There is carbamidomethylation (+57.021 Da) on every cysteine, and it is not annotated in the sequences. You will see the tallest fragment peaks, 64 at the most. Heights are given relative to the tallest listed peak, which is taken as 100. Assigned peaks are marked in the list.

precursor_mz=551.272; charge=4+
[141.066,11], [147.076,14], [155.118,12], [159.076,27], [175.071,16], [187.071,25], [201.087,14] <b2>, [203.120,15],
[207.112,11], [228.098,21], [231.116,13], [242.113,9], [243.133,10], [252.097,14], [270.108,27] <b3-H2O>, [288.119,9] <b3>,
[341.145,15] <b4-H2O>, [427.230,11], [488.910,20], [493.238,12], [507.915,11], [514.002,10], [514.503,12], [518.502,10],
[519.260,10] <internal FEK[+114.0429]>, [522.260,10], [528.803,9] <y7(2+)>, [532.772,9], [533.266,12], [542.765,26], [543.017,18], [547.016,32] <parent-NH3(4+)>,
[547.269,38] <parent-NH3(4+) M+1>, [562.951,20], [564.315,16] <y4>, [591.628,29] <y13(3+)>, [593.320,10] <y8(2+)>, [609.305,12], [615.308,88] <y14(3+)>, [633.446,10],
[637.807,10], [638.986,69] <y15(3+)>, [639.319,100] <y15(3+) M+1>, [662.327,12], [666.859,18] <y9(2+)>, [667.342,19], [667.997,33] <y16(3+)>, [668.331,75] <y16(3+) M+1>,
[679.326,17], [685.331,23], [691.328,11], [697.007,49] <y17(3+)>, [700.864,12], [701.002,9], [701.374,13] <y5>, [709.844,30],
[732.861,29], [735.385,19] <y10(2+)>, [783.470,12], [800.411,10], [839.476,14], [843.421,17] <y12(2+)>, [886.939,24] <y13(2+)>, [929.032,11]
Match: [+42.0106]-ASSAASSEHFEK[+114.0429]LHEIFR
Assignment confidence: very high
Could also be: none close
Mods: acetylation on the N-terminus and a diglycine remnant of ubiquitin on K12
Intensity explained: 53%
Species: Homo sapiens
Precursor neutral mass: 2201.059 Da

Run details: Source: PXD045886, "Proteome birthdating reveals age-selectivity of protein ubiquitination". Species of origin: Homo sapiens. Sample conditions: treatment: vehicle (DMSO). Digestion: trypsin. Instrument: Orbitrap Fusion Lumos; fragmentation: HCD.